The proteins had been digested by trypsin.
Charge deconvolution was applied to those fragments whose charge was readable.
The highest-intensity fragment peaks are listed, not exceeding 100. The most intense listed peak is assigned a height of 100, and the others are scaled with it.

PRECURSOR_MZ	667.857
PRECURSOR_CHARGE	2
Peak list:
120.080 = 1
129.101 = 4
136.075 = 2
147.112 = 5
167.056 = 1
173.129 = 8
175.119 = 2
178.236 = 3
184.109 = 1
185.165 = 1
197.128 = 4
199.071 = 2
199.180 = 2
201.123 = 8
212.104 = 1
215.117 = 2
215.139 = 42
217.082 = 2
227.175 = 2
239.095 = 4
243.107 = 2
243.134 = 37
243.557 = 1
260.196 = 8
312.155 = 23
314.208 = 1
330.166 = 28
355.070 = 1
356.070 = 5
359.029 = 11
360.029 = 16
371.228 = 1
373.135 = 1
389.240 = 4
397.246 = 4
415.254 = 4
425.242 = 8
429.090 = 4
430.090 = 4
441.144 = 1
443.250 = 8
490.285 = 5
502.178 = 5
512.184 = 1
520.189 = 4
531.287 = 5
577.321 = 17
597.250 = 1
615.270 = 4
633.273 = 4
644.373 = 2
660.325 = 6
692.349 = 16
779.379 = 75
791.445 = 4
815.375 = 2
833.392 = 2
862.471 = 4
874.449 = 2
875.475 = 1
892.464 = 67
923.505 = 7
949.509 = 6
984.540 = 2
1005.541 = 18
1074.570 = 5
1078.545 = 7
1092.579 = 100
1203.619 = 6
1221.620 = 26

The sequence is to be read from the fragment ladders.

The precursor at m/z 667.857 with charge 2+ has a neutral mass of 1333.699 Da.

Series: y; read from: C-terminus; start: water plus a proton (19.018):
y1 147.112: +128.094 = K
y2 260.196: +113.084 = L/I
y3 389.240: +129.044 = E
y4 490.285: +101.045 = T
y5 577.321: +87.036 = S
y6 692.349: +115.028 = D
y7 779.379: +87.030 = S
y8 892.464: +113.085 = L/I
y9 1005.541: +113.077 = L/I
y10 1092.579: +87.038 = S
y11 1221.620: +129.041 = E
From the end of the y ladder to the whole peptide (MH+): 113.09 = L/I

The b ladder begins at 1.007 (a proton) and is read from the N-terminus:
b2 243.134: +242.127 = maybe E + L/I, or K + N; order not shown
b3 330.166: +87.032 = S
b4 443.250: +113.084 = L/I

The spectrum is assigned to IESLLSDSTELK, calculated mass 1333.698 Da. Telling L from I takes more than these masses.

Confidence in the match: near certain
Fragment assignments:
y1-H2O+: 129.101
y1+: 147.112
int. SL-CO: 173.129
int. ES-H2O: 199.071
int. LL-CO: 199.180
int. SL: 201.123
a2+: 215.139
int. ES: 217.082
int. LL: 227.175
b2+: 243.134
y2+: 260.196
b3-H2O+: 312.155
int. SLL: 314.208
b3+: 330.166
y3-H2O+: 371.228
y3+: 389.240
a4+: 415.254
b4-H2O+: 425.242
b4+: 443.250
y4+: 490.285
y5+: 577.321
y6+: 692.349
y7+: 779.379
y8-H2O+: 874.449
y8+: 892.464
y9+: 1005.541
y10-H2O+: 1074.570
y10+: 1092.579
y11-H2O+: 1203.619
y11+: 1221.620